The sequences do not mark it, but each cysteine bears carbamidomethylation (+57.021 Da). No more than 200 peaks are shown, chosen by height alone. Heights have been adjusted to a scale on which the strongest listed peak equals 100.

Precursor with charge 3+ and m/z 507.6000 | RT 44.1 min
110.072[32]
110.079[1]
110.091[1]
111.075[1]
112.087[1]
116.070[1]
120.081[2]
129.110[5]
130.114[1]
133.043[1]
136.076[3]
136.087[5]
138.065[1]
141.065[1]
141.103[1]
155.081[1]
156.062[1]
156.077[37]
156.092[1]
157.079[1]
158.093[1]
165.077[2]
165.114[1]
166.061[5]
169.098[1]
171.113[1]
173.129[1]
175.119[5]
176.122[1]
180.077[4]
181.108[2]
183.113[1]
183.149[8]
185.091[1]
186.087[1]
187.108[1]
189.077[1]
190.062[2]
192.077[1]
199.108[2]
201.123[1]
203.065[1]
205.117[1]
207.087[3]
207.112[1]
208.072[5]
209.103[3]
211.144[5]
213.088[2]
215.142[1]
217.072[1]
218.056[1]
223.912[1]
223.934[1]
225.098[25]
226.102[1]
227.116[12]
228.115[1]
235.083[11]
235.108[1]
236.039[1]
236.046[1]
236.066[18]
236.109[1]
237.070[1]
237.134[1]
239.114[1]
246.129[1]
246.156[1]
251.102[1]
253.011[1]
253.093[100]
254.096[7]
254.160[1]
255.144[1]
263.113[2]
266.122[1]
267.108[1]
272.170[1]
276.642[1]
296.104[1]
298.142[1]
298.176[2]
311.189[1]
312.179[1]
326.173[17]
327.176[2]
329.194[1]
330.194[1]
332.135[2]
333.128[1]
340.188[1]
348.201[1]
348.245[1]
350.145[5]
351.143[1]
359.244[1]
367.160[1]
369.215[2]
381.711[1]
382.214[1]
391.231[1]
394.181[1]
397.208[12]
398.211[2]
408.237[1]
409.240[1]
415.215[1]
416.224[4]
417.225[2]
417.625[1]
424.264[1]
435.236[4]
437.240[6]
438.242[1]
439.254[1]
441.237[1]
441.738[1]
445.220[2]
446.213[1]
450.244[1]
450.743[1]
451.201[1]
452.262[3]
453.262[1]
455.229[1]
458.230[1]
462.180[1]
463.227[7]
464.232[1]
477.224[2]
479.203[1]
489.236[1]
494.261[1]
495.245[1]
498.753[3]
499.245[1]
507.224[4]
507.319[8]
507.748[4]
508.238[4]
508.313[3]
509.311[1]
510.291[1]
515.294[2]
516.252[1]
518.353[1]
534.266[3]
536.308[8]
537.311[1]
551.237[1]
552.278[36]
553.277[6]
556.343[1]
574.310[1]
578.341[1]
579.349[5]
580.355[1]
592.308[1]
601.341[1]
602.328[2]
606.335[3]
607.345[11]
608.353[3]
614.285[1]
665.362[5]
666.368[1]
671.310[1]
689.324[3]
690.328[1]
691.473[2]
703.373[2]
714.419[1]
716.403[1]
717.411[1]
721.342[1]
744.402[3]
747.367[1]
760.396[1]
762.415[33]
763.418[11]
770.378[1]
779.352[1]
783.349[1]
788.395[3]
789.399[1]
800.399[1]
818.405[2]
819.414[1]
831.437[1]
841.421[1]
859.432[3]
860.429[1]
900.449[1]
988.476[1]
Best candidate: RPPTPGPDTSVSGPR (probable, 90%)
Modifications: none
Elemental formula: C64H105N21O22
Precursor error: +2.5 ppm
Bonds covered: 10 of 14
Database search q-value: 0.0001
Protein's organism: Homo sapiens
Peak annotations:
y1: 175.119
y4: 416.224
b4-17: 435.236
b4: 452.262
b6: 606.335
y6: 602.328
y4 13C: 417.225
y7: 703.373
y5: 515.294
y1-17: 158.093
y2: 272.170
y3: 329.194
a6: 578.341
b10-18: 988.476
immonium R-17: 112.087
b2: 254.160
b4 13C: 453.262
b8-18: 800.399
y2-17: 255.144
y1 13C: 176.122
b2-17: 237.134
a4: 424.264
y9^2: 458.230

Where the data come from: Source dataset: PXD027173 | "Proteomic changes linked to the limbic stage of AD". The analysed material came from Homo sapiens. Proteins were subjected to digestion with trypsin. Mass spectrometer Q Exactive HF, fragmentation HCD.